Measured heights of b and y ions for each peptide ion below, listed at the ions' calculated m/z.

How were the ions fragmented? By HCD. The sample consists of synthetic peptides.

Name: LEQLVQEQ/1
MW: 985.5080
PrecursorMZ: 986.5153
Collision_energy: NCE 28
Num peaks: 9
147.076 13 y1
243.134 15 b2
276.119 16 y2
371.193 100 b3
404.178 30 y3
484.277 70 b4
583.345 56 b5
711.404 16 b6
840.446 16 b7

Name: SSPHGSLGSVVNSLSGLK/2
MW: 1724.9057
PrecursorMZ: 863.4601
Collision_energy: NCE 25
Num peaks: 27
147.113 2 y1
317.218 3 y3
404.250 3 y4
409.183 12 b4
466.204 5 b5
553.237 6 b6
666.321 10 b7
718.409 6 y7
723.342 4 b8
727.902 5 y15++
776.428 100 y16++
790.407 4 b17++
810.374 3 b9
817.478 6 y8
819.944 4 y17++
909.442 4 b10
916.546 4 y9
1003.578 5 y10
1008.511 5 b11
1060.600 22 y11
1122.554 2 b12
1173.684 7 y12
1260.716 8 y13
1317.737 18 y14
1322.670 1 b14
1454.796 5 y15
1579.807 1 b17

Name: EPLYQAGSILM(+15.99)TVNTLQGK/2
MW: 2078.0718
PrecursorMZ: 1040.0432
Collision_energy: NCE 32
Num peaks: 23
147.113 6 y1
204.134 45 y2
227.103 14 b2
332.193 57 y3
340.187 26 b3
445.277 42 y4
503.250 25 b4
546.325 42 y5
631.309 27 b5
660.367 100 y6
702.346 25 b6
759.436 36 y7
860.484 63 y8
959.483 5 b9
975.522 12 y18++
1007.519 50 y9
1120.603 76 y10
1233.687 27 y11
1320.719 24 y12
1377.741 95 y13
1448.778 83 y14
1576.836 26 y15
1739.900 7 y16

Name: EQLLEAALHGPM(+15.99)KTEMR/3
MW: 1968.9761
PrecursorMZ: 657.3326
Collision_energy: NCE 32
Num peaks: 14
175.119 61 y1
258.108 51 b2
371.193 15 b3
483.231 10 y8++
551.760 54 y9++
608.302 20 y10++
643.821 44 y11++
679.339 61 y12++
743.861 100 y13++
768.398 80 b14++
800.403 95 y14++
856.945 59 y15++
965.454 68 y8
1102.513 15 y9

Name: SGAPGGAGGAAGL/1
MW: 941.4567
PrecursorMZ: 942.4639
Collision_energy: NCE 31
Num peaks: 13
370.172 4 b5
427.194 5 b6
445.241 4 y6
498.231 16 b7
516.278 3 y7
555.252 7 b8
573.299 6 y8
612.274 8 b9
630.321 4 y9
683.311 21 b10
727.373 100 y10
754.348 13 b11
798.410 7 y11

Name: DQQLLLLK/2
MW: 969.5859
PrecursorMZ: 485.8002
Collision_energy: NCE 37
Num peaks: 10
147.113 77 y1
244.093 47 b2
260.197 100 y2
372.151 17 b3
373.281 53 y3
485.235 9 b4
486.365 53 y4
598.320 3 b5
599.449 19 y5
727.508 9 y6

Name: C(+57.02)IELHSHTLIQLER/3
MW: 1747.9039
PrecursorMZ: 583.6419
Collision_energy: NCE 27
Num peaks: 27
175.119 8 y1
274.122 20 b2
304.162 3 y2
403.165 12 b3
417.246 7 y3
436.764 2 y7++
439.203 12 b7++
489.727 22 b8++
505.293 4 y8++
516.249 4 b4
545.304 28 y4
546.269 15 b9++
548.809 7 y9++
602.811 5 b10++
617.339 30 y10++
653.308 3 b5
658.388 37 y5
666.840 7 b11++
673.881 23 y11++
738.402 100 y12++
771.472 21 y6
794.944 11 y13++
872.520 20 y7
877.398 4 b7
1009.579 4 y8
1096.611 7 y9
1204.614 2 b10

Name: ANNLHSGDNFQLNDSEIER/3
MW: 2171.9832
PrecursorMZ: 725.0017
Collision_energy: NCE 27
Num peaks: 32
175.119 8 y1
186.087 6 b2
300.130 4 b3
304.162 9 y2
413.214 1 b4
417.246 11 y3
431.699 4 y7++
462.202 8 b9++
488.241 6 y8++
535.736 30 b10++
546.288 10 y4
550.273 7 b5
552.270 3 y9++
599.765 27 b11++
625.804 3 y10++
633.320 35 y5
637.305 3 b6
656.307 11 b12++
694.327 2 b7
713.329 3 b13++
748.347 36 y6
770.842 2 b14++
809.354 8 b8
862.390 100 y7
880.895 2 y15++
923.397 36 b9
975.474 75 y8
994.459 2 y17++
1070.465 27 b10
1103.533 15 y9
1198.524 19 b11
1311.608 2 b12

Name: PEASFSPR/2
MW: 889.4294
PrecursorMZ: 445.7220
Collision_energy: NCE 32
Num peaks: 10
175.119 3 y1
227.103 37 b2
272.172 6 y2
298.140 9 b3
359.204 7 y3
385.172 2 b4
506.272 11 y4
593.304 29 y5
664.341 100 y6
793.384 71 y7

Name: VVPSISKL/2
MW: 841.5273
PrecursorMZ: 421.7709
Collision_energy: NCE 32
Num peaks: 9
132.102 19 y1
199.144 33 b2
260.197 24 y2
322.703 100 y6++
347.229 42 y3
460.313 21 y4
547.345 58 y5
644.398 61 y6
743.466 2 y7

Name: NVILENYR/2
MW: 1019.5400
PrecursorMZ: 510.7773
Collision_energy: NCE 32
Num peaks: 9
175.119 4 y1
214.119 37 b2
327.203 9 b3
338.182 2 y2
452.225 10 y3
581.268 22 y4
694.352 61 y5
807.436 100 y6
906.504 1 y7